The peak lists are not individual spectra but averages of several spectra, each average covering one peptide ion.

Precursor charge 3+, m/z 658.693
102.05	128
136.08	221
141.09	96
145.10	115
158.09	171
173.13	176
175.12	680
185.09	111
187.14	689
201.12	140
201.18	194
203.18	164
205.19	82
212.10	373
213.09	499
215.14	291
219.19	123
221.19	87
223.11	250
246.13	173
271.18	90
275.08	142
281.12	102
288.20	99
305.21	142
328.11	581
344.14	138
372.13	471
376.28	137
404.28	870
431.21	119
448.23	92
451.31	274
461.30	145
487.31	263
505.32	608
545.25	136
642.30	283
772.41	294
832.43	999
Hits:
  [+304.2054]-VTPDDVATVIPNC[+57.0215]LR, 0.99
Calculated mass: 1973.0559 Da
Explained intensity: 70%
Bond coverage: 7 of 14
Protein match: Magnesium-chelatase subunit ChlI-1, chloroplastic (CHLI1, P16127)
Stretches of unproven order: P3-D5, V6-V9, I10-N12
Fragment assignments:
175.12	y1
288.20	y2
448.23	y3
772.41	y6
404.28	b1
505.32	b2
832.43	b5
158.09	y1-NH3
271.18	y2-NH3
431.21	y3-NH3
545.25	y4-NH3
642.30	y5-NH3
487.31	b2-H2O
376.28	a1
173.13	internal-TV-CO
185.09	internal-PD-CO
201.12	internal-TV
212.10	internal-PN
213.09	internal-PD
275.08	internal-NC[+57.0215]
328.11	internal-PDD
372.13	internal-PNC[+57.0215]
305.21	cleaved tag

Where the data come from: The sample under study is from Arabidopsis thaliana. Fragmentation technique: HCD.